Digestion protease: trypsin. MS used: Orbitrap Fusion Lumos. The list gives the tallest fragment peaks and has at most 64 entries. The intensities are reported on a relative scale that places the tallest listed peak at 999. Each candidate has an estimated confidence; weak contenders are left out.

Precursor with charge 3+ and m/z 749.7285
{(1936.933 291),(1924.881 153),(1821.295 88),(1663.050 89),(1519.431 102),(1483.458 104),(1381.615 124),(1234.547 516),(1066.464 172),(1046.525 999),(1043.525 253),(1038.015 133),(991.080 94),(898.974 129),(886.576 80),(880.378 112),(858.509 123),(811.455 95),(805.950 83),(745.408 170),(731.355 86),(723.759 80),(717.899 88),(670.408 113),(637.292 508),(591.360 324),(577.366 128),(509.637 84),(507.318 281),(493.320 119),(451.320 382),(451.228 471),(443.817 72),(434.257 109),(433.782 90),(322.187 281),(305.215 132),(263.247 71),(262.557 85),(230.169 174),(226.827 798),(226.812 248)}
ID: [TMTpro]-EK[TMTpro]FPAWQDADEFR [confident]
Modifications: a TMTpro tag on the N-terminus and a TMTpro tag on K2; Elemental formula: C91[13C]14H153N21[15N]4O29; Calculated mass: 2246.1617 Da; Mass error: +0.9 ppm; Bonds covered: 8 of 12; Order taken from the database: P4-A5, Q7-D8, A9-D10, F12-R13
Peak annotations:
322.187  y(2)
451.228  y(3)
637.292  y(5)
880.378  y(7)
1066.464  y(8)
1234.547  y(10)
1381.615  y(11)
434.257  b(1)
433.782  b(2) 2+
507.318  b(3) 2+
591.360  b(5) 2+
805.950  b(8) 2+
898.974  b(10) 2+
305.215  cleaved tag